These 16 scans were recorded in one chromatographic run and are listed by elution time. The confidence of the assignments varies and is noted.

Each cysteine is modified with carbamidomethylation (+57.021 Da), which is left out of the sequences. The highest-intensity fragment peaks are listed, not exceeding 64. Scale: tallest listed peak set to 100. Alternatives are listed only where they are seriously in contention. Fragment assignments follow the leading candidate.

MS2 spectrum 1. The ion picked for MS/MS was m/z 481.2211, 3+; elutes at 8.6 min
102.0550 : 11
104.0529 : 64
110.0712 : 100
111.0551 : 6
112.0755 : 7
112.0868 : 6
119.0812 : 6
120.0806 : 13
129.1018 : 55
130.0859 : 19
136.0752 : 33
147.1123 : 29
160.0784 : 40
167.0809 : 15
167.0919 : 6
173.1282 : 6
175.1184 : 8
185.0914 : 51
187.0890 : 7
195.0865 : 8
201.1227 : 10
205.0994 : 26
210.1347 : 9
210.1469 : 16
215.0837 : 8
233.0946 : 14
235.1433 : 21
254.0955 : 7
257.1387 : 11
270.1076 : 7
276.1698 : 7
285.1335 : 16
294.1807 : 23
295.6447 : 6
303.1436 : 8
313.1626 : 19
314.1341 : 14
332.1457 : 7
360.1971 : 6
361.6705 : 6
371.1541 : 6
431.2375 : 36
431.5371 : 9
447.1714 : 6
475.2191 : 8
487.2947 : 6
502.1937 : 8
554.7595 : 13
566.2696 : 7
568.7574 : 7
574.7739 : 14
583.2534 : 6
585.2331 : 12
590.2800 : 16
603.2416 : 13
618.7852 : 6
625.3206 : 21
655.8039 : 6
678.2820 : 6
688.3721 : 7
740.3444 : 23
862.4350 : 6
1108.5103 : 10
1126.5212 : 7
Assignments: imm H (110.0712) | imm R-NH3 (112.0868) | imm F (120.0806) | y1-H2O (129.1018) | y1-NH3 (130.0859) | y1 (147.1123) | y5++ (313.1626) | y3 (431.2375) | precursor-H2O+++ (475.2191) | y9-NH3++ (568.7574) | y5 (625.3206)
Match: KCRPDCGHFHK
Confidence: very low, 25%

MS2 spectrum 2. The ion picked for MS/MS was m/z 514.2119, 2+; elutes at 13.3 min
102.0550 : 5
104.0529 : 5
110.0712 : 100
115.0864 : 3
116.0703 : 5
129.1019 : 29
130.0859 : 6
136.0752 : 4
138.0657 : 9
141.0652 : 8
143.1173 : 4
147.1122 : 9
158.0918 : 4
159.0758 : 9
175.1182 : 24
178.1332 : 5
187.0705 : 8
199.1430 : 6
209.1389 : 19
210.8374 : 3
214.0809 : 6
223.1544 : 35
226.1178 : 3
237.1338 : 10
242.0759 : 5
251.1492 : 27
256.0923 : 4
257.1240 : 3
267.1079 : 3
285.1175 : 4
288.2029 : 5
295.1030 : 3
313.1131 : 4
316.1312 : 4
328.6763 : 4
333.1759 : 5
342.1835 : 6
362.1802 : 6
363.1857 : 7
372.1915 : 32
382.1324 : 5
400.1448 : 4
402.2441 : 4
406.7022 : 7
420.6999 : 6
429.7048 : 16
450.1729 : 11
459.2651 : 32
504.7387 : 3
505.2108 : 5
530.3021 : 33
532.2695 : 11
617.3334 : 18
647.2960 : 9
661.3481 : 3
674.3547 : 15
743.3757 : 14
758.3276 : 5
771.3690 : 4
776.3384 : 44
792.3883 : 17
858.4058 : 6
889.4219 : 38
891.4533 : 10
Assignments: none
Match: unknown

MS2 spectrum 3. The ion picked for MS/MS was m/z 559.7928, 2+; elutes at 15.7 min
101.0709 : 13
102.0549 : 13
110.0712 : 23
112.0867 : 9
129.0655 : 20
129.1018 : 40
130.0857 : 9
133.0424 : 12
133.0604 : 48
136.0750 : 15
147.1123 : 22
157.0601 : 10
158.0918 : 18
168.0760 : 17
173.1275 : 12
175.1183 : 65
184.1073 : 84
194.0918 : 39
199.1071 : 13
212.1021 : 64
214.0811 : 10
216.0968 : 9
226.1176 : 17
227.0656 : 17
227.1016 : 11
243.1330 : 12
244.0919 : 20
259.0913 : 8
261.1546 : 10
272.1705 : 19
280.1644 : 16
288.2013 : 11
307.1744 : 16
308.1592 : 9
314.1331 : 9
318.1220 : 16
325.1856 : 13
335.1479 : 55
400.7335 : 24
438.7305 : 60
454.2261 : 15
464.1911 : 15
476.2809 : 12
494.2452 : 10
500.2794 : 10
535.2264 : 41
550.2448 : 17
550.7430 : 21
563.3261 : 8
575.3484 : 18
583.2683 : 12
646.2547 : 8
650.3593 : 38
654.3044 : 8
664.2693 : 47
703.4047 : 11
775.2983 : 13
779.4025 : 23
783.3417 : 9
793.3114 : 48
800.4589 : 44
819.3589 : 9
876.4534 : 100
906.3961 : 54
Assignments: none
Match: no reliable match

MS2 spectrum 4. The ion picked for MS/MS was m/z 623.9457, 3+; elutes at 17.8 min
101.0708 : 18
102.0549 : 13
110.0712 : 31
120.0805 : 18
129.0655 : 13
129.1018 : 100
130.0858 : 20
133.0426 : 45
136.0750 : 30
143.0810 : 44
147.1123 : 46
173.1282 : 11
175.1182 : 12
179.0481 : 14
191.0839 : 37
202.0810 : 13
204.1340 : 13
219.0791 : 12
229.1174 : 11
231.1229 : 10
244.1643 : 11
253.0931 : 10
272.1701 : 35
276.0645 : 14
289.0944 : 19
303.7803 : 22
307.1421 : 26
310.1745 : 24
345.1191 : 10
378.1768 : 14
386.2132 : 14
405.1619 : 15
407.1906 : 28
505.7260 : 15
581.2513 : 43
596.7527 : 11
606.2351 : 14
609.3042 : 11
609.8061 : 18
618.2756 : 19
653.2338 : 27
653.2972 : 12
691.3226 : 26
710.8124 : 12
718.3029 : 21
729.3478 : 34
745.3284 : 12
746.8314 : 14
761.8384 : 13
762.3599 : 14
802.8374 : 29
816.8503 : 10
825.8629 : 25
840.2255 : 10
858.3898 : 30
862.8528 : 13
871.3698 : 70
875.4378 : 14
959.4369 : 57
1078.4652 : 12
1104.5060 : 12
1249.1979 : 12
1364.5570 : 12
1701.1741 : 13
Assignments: imm H (110.0712) | y1-H2O (129.1018) | y1-NH3 (130.0858) | imm C(cam) (133.0426) | imm Y (136.0750) | y1 (147.1123) | y2 (307.1421) | y3 (378.1768) | y14+++ (581.2513) | b10++ (609.3042) | precursor-NH3+++ (618.2756) | y5 (653.2338) | y12++ (745.3284) | b12++ (746.8314) | y13++ (802.8374) | y14-NH3++ (862.8528) | y14++ (871.3698) | b9 (1104.5060)
Match: KHDRPGYSYICDACK
Confidence: fairly high, 90%

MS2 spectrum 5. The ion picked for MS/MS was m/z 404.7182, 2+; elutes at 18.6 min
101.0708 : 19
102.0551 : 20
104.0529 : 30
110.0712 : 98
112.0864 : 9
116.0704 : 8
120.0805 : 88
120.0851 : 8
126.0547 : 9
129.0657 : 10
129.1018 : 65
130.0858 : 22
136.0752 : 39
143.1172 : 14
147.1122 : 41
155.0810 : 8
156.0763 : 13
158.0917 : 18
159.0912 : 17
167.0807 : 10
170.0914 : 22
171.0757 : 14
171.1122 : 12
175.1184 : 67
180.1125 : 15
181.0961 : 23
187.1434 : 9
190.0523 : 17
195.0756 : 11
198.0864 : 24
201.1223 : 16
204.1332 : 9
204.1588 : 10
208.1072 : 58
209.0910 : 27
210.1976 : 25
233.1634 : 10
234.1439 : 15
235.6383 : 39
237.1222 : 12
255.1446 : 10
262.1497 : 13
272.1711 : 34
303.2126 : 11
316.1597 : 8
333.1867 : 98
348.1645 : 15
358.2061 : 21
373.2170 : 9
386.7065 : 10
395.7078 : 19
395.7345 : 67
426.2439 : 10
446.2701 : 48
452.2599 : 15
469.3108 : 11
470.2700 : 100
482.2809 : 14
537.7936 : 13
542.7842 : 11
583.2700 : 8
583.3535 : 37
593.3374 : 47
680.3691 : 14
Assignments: a1 (101.0708) | imm R-NH3 (112.0864) | imm F (120.0805) | y1-NH3 (158.0917) | y1 (175.1184) | b2-H2O (198.0864) | y2 (262.1497) | y3-NH3 (316.1597) | y3 (333.1867) | precursor-H2O++ (395.7078) | y4 (446.2701) | y5 (593.3374) | y6 (680.3691)
Match: QSFIASR
Confidence: high, 98%

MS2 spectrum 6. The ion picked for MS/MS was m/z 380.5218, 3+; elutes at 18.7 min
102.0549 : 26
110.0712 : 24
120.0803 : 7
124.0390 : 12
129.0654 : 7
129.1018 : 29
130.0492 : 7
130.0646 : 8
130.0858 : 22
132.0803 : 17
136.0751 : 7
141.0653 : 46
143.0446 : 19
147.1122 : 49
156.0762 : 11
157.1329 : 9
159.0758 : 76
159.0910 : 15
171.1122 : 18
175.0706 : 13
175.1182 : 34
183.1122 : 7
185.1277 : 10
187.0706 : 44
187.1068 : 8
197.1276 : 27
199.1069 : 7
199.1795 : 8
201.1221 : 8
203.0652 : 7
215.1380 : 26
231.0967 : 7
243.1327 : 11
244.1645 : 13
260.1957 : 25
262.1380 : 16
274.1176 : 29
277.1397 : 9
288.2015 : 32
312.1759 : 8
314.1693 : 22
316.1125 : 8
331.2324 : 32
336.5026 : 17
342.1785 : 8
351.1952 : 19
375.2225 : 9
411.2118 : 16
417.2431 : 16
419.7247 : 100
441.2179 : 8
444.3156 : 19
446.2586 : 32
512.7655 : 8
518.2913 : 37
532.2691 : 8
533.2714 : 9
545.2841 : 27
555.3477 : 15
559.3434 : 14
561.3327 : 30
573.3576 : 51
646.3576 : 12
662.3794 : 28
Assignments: imm H (110.0712) | imm W (159.0910) | y1 (175.1182) | a2 (274.1176) | y2 (288.2015) | y7+++ (342.1785) | y5++ (351.1952) | y6-NH3++ (411.2118) | y6++ (419.7247) | y7++ (512.7655) | y4 (545.2841)
Match: DWHRPCLR
Confidence: fairly high, 95%

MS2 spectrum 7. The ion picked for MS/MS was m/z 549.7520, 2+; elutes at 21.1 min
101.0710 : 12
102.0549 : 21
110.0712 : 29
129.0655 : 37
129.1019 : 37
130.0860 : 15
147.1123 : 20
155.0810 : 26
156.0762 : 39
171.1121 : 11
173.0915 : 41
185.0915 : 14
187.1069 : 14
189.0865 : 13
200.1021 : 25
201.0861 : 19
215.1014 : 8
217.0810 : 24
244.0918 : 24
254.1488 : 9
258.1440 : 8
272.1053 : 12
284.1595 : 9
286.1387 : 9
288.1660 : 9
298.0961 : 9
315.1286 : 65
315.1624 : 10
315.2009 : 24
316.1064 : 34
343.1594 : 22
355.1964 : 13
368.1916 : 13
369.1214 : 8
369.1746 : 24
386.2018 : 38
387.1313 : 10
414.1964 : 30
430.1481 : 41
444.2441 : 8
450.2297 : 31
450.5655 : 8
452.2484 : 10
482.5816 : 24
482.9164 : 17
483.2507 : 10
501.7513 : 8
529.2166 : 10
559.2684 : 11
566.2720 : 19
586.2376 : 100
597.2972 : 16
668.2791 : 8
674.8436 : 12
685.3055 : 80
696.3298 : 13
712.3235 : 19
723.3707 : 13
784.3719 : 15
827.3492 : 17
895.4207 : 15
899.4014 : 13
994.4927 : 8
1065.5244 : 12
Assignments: none
Match: no confident match

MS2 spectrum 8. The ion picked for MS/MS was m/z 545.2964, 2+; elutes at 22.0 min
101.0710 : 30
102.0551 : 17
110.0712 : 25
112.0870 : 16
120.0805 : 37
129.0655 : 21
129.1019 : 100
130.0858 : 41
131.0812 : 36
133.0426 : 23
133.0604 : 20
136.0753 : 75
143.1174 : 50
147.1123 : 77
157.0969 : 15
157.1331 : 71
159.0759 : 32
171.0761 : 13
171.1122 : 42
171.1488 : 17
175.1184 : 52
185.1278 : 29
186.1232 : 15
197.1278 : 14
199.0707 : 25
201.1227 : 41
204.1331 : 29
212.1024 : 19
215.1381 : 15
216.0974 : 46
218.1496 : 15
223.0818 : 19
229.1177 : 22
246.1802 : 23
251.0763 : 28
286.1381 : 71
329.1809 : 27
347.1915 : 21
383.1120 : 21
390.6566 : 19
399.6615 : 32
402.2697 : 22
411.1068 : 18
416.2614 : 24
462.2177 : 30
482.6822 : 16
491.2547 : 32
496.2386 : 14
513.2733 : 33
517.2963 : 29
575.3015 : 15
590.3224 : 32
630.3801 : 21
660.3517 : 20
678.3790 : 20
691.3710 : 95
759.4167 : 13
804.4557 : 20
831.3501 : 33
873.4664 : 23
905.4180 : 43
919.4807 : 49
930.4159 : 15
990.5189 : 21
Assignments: imm Q (101.0710) | imm R-NH3 (112.0870) | a2 (143.1174) | b2 (171.1122) | y1 (175.1184) | b3 (286.1381) | internal VTQ (329.1809) | y4 (491.2547) | y5 (590.3224) | y6 (691.3710) | y7 (804.4557) | y8 (919.4807) | y9 (990.5189)
Match: VADITVTQSR
Confidence: high, 99%
Likely co-fragmented peptide: TNNEIDGVVK, 2+, precursor 544.78. Ions: y1 (147.1123) | b2 (216.0974) | y2 (246.1802) | y4 (402.2697) | y5 (517.2963) | y6 (630.3801) | y7 (759.4167) | y8 (873.4664)

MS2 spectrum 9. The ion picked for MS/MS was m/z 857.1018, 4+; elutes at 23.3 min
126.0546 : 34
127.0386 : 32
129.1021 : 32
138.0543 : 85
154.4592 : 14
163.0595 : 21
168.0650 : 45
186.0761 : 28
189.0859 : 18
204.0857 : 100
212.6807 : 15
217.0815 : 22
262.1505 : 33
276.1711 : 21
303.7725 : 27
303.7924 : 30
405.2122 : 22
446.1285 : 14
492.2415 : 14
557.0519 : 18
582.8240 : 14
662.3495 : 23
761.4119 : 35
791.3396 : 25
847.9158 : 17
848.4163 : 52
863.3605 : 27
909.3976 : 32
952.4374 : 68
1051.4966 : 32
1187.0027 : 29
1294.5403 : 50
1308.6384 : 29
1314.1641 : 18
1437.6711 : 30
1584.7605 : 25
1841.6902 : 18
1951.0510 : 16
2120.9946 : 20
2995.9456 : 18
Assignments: none
Match: no confident match

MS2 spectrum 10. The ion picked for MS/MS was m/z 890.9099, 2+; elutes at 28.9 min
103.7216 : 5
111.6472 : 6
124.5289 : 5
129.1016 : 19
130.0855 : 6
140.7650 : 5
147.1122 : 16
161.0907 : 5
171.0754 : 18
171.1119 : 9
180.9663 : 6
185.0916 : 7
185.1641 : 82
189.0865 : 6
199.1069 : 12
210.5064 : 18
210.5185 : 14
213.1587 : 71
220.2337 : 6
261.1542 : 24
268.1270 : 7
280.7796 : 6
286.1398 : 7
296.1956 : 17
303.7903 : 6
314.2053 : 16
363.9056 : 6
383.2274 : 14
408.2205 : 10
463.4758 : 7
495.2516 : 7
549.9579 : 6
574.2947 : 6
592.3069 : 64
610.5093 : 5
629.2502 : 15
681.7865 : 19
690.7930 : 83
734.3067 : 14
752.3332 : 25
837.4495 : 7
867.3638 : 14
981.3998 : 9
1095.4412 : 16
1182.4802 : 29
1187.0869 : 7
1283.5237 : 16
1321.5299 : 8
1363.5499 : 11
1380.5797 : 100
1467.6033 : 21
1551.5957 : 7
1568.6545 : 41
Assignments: none
Match: no reliable match

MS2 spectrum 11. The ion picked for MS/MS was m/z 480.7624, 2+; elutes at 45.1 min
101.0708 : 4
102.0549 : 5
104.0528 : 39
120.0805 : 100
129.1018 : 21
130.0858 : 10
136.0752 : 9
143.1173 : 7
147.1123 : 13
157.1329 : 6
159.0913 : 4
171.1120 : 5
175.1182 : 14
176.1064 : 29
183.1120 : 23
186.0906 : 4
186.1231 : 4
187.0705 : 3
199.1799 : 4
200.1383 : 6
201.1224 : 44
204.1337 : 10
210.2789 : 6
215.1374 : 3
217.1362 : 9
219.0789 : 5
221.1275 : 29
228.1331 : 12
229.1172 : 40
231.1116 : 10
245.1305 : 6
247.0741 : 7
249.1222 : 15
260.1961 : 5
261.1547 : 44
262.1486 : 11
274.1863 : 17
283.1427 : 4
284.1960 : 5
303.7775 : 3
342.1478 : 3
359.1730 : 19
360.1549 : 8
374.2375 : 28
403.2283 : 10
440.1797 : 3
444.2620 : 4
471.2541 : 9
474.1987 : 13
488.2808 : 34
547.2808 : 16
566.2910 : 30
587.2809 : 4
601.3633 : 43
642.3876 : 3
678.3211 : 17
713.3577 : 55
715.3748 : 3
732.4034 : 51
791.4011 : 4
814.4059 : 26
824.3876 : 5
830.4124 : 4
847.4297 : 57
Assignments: none
Match: no peptide assigned

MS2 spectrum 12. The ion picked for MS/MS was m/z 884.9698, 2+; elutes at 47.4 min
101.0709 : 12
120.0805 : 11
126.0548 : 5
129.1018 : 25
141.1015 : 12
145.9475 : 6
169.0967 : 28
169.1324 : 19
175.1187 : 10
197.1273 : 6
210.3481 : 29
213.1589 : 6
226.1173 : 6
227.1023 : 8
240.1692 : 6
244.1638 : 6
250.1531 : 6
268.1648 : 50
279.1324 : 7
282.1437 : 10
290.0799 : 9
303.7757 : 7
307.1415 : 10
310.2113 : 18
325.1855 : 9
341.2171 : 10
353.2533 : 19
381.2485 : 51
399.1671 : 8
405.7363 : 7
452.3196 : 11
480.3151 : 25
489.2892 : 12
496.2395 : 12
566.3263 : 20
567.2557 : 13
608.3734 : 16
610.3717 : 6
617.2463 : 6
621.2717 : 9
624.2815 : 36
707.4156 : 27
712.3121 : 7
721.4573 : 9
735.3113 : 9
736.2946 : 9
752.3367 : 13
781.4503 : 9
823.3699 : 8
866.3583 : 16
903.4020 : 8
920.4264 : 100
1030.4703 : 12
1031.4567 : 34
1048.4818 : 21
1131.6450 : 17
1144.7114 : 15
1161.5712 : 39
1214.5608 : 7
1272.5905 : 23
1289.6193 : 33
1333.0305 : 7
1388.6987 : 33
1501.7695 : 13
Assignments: none
Match: not identified

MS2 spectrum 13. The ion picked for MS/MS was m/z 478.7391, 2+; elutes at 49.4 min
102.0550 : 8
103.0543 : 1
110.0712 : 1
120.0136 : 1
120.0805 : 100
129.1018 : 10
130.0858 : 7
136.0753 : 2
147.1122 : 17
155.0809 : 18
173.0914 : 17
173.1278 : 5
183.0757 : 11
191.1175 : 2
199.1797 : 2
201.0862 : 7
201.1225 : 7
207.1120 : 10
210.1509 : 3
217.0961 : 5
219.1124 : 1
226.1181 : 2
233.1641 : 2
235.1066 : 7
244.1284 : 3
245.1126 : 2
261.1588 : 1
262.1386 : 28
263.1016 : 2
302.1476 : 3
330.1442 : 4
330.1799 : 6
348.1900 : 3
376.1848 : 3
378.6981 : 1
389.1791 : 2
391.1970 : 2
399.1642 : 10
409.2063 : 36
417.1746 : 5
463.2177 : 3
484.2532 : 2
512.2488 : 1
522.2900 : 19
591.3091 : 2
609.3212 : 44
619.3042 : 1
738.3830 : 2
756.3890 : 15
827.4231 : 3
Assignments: a1 (102.0550) | imm F (120.0805) | y1-H2O (129.1018) | y1-NH3 (130.0858) | y1 (147.1122) | a2 (173.0914) | internal SL-CO (173.1278) | b2-H2O (183.0757) | internal AF-CO (191.1175) | b2 (201.0862) | internal SL (201.1225) | internal FS-CO (207.1120) | internal FS-H2O (217.0961) | internal AF (219.1124) | internal LF-CO (233.1641) | internal FS (235.1066) | y2-H2O (244.1284) | y2-NH3 (245.1126) | internal LF (261.1588) | y2 (262.1386) | internal FD (263.1016) | b3-H2O (330.1442) | internal FSL-H2O (330.1799) | internal FSL (348.1900) | internal LFD (376.1848) | y6++ (378.6981) | y3-H2O (391.1970) | y3 (409.2063) | b4-H2O (417.1746) | internal SLFD (463.2177) | y4 (522.2900) | y5-H2O (591.3091) | y5 (609.3212) | y6-H2O (738.3830) | y6 (756.3890) | y7 (827.4231)
Match: EAFSLFDK
Confidence: high, 99%

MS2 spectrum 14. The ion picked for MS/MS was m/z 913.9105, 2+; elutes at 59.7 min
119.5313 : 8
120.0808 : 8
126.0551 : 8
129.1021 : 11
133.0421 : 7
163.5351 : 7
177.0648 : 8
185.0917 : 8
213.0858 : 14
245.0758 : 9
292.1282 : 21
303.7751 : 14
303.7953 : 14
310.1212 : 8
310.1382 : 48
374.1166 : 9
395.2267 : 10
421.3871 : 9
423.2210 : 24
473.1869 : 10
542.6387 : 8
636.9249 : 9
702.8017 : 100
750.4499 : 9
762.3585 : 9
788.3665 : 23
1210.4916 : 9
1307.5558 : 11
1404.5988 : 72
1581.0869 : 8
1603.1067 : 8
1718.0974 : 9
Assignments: none
Match: no reliable match

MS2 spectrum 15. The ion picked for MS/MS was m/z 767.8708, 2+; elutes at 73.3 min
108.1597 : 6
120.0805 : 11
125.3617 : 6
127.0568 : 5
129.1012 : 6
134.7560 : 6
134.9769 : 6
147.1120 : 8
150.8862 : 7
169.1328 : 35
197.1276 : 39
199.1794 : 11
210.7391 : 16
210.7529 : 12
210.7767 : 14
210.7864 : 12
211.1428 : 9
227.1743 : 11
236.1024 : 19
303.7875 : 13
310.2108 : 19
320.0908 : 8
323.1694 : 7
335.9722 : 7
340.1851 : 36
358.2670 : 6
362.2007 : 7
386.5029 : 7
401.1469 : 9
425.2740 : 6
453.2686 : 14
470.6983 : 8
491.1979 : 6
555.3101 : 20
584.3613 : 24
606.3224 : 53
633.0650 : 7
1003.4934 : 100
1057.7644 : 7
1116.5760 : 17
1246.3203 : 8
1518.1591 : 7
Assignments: none
Match: no peptide assigned

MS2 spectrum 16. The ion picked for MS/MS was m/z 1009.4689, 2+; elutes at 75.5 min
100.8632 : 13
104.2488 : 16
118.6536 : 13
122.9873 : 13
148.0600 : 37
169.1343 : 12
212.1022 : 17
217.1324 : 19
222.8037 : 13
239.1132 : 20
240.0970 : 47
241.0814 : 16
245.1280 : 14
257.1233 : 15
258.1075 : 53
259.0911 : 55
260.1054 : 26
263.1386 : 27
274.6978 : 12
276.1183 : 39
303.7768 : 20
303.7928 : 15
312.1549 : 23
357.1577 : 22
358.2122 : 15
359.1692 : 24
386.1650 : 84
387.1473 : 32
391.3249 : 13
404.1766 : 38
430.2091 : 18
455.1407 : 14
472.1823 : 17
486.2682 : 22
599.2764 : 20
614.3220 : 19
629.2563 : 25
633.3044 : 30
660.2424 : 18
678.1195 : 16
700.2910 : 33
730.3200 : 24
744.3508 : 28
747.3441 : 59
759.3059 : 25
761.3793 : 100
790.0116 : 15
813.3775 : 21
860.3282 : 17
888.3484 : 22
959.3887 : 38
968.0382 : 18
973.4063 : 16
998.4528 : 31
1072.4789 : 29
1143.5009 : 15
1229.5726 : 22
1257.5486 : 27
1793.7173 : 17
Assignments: none
Match: no reliable match

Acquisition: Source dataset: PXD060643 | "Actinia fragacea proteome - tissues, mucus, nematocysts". In terms of species, the sample is from Actinia fragacea. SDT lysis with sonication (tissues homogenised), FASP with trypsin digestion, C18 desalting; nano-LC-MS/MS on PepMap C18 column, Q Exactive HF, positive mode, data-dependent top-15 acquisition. Recorded for this sample: extract: SDT buffer protein extract, trypsin digest. Proteins were proteolysed with trypsin. Spectra were acquired by HCD fragmentation; the instrument was Q Exactive HF.